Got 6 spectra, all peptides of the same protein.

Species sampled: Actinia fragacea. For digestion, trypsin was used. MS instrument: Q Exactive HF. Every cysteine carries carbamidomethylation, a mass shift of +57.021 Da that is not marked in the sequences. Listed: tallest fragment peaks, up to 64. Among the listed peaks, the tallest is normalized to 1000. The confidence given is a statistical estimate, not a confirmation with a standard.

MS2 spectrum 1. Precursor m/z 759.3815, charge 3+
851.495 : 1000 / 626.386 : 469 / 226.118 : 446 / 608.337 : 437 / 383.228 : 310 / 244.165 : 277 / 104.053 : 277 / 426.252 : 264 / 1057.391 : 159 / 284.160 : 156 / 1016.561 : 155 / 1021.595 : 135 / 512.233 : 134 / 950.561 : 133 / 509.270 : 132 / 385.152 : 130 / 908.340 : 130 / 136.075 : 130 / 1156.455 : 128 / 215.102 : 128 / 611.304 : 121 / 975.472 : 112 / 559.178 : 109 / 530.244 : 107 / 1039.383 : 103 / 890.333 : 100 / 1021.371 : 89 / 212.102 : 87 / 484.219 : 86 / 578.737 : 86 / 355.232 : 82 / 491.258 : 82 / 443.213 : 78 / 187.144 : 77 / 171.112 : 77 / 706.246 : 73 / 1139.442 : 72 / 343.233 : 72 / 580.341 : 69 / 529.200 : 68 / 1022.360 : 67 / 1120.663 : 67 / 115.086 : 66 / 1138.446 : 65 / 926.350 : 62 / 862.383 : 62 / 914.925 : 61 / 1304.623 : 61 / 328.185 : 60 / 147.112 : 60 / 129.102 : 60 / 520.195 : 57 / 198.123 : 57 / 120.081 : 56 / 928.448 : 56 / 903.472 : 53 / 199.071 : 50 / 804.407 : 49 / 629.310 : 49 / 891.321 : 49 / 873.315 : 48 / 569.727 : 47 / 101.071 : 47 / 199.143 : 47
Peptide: ESMNDFTTMVVAVPQPSVVPK
Confidence: 99%
Fragment matches:
101.071,immonium Q
104.053,immonium M
120.081,immonium F
129.102,y1-H2O+
147.112,y1+
171.112,internal-VA
198.123,internal-PQ-CO
199.071,b2-H2O+
199.143,internal-VV
226.118,internal-PQ
244.165,y2+
284.160,internal-PSV
343.233,y3+
383.228,internal-PSVV
426.252,y8++
509.270,internal-PQPSV
559.178,b5-H2O+
608.337,internal-PQPSVV
626.386,y6+
706.246,b6-H2O+
851.495,y8+
908.340,b8-H2O+
926.350,b8+
950.561,y9+
1021.595,y10+
1039.383,b9-H2O+
1057.391,b9+
1120.663,y11+
1138.446,b10-H2O+
1139.442,b10-NH3+
1156.455,b10+

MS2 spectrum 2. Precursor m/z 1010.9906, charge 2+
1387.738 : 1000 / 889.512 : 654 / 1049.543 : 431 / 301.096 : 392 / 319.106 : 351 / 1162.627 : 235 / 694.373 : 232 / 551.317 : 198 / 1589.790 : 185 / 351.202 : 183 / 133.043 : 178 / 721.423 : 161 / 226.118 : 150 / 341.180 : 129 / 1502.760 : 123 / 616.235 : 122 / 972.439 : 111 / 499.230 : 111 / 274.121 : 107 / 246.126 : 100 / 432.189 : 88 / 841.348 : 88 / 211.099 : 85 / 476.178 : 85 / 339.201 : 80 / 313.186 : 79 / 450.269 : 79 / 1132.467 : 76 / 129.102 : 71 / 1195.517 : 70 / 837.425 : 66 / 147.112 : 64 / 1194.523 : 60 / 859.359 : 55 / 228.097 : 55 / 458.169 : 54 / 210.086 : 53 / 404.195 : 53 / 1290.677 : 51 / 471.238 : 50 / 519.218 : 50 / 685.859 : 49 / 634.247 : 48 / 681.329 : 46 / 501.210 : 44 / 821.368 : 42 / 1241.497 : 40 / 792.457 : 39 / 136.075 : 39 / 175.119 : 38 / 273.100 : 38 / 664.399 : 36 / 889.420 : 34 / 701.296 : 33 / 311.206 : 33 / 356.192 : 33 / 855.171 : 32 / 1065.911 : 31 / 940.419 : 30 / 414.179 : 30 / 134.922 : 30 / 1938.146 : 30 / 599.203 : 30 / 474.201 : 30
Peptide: GTCLSDPQLCPAGLTVGFK
Confidence: 99%
Fragment matches:
129.102,y1-H2O+
133.043,immonium C(cam)
147.112,y1+
226.118,internal-PQ
246.126,internal-CL-CO
274.121,internal-CL
301.096,b3-H2O+
319.106,b3+
339.201,internal-PQL
351.202,y3+
404.195,a4+
414.179,b4-H2O+
432.189,b4+
450.269,y4+
476.178,internal-CLSD
499.230,internal-PQLC
501.210,b5-H2O+
519.218,b5+
551.317,y5+
616.235,b6-H2O+
634.247,b6+
664.399,y6+
685.859,y13-NH3++
694.373,y13++
721.423,y7+
792.457,y8+
841.348,b8-H2O+
859.359,b8+
889.512,y9+
972.439,b9+
1049.543,y10+
1132.467,b10+
1162.627,y11+
1290.677,y12+
1387.738,y13+
1502.760,y14+
1589.790,y15+

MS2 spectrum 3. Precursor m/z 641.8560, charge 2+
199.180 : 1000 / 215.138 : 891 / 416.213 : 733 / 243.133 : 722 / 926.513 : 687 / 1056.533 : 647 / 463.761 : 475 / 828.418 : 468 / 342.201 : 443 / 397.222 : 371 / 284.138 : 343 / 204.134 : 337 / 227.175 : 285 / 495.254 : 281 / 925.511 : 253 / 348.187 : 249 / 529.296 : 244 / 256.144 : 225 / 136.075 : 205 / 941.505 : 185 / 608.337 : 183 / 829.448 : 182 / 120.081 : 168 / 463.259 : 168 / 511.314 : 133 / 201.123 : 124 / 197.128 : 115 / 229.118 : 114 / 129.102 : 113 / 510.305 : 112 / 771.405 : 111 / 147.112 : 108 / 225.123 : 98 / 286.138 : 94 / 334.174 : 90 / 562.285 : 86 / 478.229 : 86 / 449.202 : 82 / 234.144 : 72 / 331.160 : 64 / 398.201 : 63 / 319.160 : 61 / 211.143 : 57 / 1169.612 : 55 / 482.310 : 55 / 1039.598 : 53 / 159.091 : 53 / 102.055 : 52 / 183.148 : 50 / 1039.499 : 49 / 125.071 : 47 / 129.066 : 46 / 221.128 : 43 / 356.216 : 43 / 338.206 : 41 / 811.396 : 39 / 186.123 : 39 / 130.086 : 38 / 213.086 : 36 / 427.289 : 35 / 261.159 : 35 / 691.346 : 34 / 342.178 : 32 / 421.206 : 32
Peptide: LIDLGYLFNSK
Confidence: 99%
Fragment matches:
120.081,immonium F
129.102,y1-H2O+
130.086,y1-NH3+
136.075,immonium Y
147.112,y1+
199.180,a2+
227.175,b2+
234.144,y2+
286.138,internal-DLG
331.160,y3-NH3+
334.174,internal-LGY
342.201,b3+
348.187,y3+
449.202,internal-DLGY
478.229,y4-NH3+
495.254,y4+
608.337,y5+
771.405,y6+
811.396,y7-NH3+
828.418,y7+
941.505,y8+
1039.499,y9-NH3+
1056.533,y9+
1169.612,y10+

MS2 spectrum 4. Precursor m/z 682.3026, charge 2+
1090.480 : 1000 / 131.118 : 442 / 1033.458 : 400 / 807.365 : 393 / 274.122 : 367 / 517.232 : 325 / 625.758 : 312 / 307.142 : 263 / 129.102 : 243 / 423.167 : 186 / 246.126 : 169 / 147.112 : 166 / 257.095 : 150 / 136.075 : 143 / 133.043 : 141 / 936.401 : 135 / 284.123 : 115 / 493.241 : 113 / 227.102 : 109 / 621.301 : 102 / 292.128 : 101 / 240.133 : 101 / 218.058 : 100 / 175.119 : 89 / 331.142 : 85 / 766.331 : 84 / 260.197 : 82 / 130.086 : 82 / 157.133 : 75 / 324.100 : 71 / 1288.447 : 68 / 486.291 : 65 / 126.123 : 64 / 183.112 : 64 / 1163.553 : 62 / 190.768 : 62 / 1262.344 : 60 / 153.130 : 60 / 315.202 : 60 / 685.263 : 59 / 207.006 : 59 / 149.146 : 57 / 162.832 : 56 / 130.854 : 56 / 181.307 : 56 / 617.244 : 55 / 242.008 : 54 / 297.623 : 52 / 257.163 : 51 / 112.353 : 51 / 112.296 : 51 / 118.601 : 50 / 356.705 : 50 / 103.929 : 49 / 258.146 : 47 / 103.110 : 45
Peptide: ICGPEGEQSVCK
Confidence: 99%
Fragment matches:
129.102,y1-H2O+
130.086,y1-NH3+
133.043,immonium C(cam)
147.112,y1+
218.058,internal-CG
227.102,internal-PE
246.126,a2+
274.122,b2+
284.123,internal-GPE
307.142,y2+
331.142,b3+
493.241,y4+
517.232,y9++
617.244,y11-NH3++
621.301,y5+
625.758,y11++
807.365,y7+
936.401,y8+
1033.458,y9+
1090.480,y10+

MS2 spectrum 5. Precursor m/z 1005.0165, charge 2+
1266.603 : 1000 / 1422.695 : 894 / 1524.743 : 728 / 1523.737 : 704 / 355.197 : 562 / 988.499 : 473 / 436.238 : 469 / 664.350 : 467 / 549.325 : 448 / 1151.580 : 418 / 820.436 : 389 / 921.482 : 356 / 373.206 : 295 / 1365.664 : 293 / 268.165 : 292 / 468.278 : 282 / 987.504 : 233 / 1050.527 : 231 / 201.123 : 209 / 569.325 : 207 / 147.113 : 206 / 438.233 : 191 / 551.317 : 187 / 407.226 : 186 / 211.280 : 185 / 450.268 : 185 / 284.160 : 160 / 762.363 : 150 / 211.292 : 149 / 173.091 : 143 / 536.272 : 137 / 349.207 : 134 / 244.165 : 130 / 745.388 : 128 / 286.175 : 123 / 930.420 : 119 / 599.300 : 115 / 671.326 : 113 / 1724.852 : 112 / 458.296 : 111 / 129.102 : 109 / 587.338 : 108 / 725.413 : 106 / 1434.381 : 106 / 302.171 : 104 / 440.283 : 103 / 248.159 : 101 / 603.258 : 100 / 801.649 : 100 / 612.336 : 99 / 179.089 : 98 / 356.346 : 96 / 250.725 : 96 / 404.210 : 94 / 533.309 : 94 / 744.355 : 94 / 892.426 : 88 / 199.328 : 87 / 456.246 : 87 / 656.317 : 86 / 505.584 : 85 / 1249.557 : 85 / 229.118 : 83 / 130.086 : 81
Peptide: ATLSLTGVDTETGVDISTTK
Confidence: 99%
Fragment matches:
129.102,y1-H2O+
130.086,y1-NH3+
147.113,y1+
173.091,b2+
201.123,internal-LS
229.118,internal-DI
248.159,y2+
268.165,b3-H2O+
284.160,internal-TLS-H2O
286.175,b3+
302.171,internal-TLS
349.207,y3+
355.197,b4-H2O+
373.206,b4+
436.238,y4+
468.278,b5-H2O+
549.325,y5+
569.325,b6-H2O+
587.338,b6+
664.350,y6+
725.413,b8-H2O+
762.363,y15++
820.436,y8+
921.482,y9+
1050.527,y10+
1151.580,y11+
1266.603,y12+
1365.664,y13+
1422.695,y14+
1523.737,y15+
1524.743,y15+ 13C

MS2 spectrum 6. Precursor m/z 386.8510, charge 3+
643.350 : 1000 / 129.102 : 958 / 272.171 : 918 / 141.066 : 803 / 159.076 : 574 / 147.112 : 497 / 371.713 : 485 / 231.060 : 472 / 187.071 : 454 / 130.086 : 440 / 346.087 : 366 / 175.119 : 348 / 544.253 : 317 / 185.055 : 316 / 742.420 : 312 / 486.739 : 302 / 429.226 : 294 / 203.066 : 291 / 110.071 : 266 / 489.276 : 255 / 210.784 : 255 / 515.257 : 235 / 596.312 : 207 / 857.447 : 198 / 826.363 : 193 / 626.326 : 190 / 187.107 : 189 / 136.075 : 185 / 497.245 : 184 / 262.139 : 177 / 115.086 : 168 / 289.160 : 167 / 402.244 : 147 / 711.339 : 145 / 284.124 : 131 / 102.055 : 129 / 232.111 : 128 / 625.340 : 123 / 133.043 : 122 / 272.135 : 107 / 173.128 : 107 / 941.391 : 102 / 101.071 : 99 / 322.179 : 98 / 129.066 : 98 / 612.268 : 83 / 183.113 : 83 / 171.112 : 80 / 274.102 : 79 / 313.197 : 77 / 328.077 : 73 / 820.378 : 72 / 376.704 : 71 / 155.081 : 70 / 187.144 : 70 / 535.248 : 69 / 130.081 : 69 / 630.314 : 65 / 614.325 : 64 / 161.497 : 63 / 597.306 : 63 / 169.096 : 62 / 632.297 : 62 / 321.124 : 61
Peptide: ADDDVGRPADK
Confidence: 99%
Fragment matches:
129.102,y1-H2O+
130.086,y1-NH3+
147.112,y1+
159.076,a2+
187.071,b2+
262.139,y2+
274.102,a3+
284.124,internal-PAD
313.197,internal-VGR
322.179,y6++
346.087,internal-DDD
371.713,y7++
429.226,y8++
486.739,y9++
535.248,y10-H2O++
544.253,y10++
625.340,y6-H2O+
626.326,y6-NH3+
643.350,y6+
742.420,y7+
826.363,b8+
857.447,y8+

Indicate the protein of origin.
Uncharacterized protein LOC116292758 (LOC116292758, A0A6P8HTF7, Actinia tenebrosa).